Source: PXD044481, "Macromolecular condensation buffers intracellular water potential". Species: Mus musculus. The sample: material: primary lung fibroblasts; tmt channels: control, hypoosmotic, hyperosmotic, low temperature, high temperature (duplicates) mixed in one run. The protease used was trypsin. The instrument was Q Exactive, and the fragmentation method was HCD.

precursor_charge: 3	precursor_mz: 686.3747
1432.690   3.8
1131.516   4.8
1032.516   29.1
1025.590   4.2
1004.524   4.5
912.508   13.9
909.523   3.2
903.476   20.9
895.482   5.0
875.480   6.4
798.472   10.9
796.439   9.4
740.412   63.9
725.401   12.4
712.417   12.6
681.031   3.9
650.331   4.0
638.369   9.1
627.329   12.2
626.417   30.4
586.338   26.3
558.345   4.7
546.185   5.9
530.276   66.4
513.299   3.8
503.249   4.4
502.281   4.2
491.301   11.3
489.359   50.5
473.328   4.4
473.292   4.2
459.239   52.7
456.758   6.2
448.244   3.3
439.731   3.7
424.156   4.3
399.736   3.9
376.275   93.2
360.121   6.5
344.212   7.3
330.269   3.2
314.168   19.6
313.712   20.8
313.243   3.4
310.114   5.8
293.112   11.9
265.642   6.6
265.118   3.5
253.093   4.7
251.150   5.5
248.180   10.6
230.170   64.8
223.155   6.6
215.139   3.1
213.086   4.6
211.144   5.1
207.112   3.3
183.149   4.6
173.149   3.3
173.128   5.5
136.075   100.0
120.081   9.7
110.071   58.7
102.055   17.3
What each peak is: 102.055 (immonium E), 110.071 (immonium H), 136.075 (immonium Y), 183.149 (internal PL-CO), 211.144 (internal PL), 223.155 (internal HL-CO), 230.170 (whole tag), 251.150 (internal HL), 253.093 (internal DH), 265.118 (internal YE-CO), 293.112 (internal YE), 310.114 (internal GDH), 313.712 (y3^2), 344.212 (b1), 376.275 (y1), 399.736 (y5^2), 424.156 (internal NGDH), 448.244 (y6-NH3^2), 456.758 (y6^2), 459.239 (b2), 489.359 (y2), 502.281 (a3), 503.249 (internal PLYE), 513.299 (y7^2), 530.276 (b3), 626.417 (y3), 627.329 (b4), 712.417 (a5), 740.412 (b5), 798.472 (y5), 875.480 (a6), 895.482 (y6-NH3), 903.476 (b6), 912.508 (y6), 1004.524 (a7), 1025.590 (y7), 1032.516 (b7)
Suggested sequence: [TMT6plex]-NDAPLYEINGDHLK[TMT6plex] (prob. 99%)
Modifications: a TMT 6/10/11-plex tag on the N-terminus and a TMT 6/10/11-plex tag on K14
Calculated monoisotopic mass: 2056.0995 Da
Intensity explained: 81%
Cleavages seen: 12 of 13
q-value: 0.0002
Organism: Mus musculus
Measured neutral mass: 2056.102 Da